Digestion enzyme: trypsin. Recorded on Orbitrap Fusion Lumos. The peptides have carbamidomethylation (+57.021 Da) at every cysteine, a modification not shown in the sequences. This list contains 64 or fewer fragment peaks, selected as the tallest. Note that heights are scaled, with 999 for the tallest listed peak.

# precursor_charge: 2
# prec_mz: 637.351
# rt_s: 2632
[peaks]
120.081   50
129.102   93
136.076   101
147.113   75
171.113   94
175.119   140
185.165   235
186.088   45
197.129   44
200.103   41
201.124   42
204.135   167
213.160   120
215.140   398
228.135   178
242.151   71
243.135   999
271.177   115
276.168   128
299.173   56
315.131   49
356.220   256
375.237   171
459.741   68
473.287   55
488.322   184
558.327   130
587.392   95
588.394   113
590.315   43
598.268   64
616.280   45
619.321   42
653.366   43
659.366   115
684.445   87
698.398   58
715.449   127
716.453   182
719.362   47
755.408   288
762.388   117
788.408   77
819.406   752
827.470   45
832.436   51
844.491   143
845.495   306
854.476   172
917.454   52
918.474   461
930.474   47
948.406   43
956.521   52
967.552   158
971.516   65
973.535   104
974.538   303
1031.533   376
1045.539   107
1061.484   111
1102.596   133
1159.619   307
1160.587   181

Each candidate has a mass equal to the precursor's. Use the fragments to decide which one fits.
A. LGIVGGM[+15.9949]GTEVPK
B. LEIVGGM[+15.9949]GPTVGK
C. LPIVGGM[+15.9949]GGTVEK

B
How many b and y ions does each candidate match? 3 for A, 9 for B and 3 for C.

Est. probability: 99%
Matched peaks:
ion	m/z
y1-H2O	129.102
y1	147.113
y2	204.135
a2	215.140
b2	243.135
b3	356.220
y10^2	459.741
y6	558.327
y9-CH4SO	755.408
y8	762.388
y9	819.406
y10-CH4SO	854.476
y10	918.474